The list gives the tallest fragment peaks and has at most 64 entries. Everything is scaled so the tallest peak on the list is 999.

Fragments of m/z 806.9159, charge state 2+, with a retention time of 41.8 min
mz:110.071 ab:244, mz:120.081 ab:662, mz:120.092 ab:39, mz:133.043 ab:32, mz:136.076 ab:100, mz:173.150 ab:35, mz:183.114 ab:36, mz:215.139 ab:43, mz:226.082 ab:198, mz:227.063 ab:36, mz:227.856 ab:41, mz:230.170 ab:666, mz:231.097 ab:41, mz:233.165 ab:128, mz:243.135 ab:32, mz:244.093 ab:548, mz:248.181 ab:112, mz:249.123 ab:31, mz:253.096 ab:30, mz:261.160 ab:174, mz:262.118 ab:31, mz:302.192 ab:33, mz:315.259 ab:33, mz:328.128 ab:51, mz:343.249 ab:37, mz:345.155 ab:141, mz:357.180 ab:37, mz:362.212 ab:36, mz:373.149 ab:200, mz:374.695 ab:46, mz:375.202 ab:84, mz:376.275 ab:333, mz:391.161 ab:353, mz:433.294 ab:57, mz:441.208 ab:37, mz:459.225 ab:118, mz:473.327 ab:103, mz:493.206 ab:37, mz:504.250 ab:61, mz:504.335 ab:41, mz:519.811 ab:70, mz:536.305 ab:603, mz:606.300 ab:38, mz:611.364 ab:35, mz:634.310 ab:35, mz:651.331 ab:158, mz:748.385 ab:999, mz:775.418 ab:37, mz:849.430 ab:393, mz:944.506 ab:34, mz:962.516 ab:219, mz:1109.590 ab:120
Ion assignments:
- y4, 748.385
- whole tag, 230.170
- imm F, 120.081
- y2, 536.305
- b2, 244.093
- y5, 849.430
- b3, 391.161
- y1, 376.275
- b3-H2O, 373.149
- b2-H2O, 226.082
- internal FL, 261.160
- y3, 651.331
- internal FL-CO, 233.165
- y7, 1109.590
- internal NFL, 375.202
- b4, 504.250
- internal LT, 215.139
- b2-NH3, 227.063
- y3-NH3, 634.310
- imm C(cam), 133.043
- internal NF, 262.118
Best hit: ENFLFLTPDC(cam)K(tmt)
Certainty: 99%
Modifications: carbamidomethylation on C10 and a TMT 6/10/11-plex tag on K11 | Elemental formula: C71[13C]4H114N15[15N]O21S | Monoisotopic mass: 1611.8170 Da | Mass error: +0.2 ppm | Matched intensity: 75% | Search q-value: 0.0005 | Source protein: Kininogen-1 (KNG1, P01042) | Protein positions: 209-219 | Order taken from the database: E1-N2, F5-L6

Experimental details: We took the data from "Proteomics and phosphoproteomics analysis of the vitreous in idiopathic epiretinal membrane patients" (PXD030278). The sample was sourced from Homo sapiens. Sample details: material: vitreous humor. Digestion protease: trypsin. Instrument = Orbitrap Exploris 480; fragmentation = HCD.